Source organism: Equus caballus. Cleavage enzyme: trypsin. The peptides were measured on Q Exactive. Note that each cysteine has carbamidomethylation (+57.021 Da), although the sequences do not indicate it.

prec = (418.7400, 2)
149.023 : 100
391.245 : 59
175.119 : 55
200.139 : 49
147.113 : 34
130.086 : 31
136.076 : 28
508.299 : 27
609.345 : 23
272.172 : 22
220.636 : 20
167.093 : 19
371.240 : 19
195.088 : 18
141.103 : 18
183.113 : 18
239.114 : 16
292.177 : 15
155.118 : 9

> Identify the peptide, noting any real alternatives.
  NLTHVPR [99%]

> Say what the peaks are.
175.119,y1
200.139,a2
508.299,y4
609.345,y5
272.172,y2
371.240,y3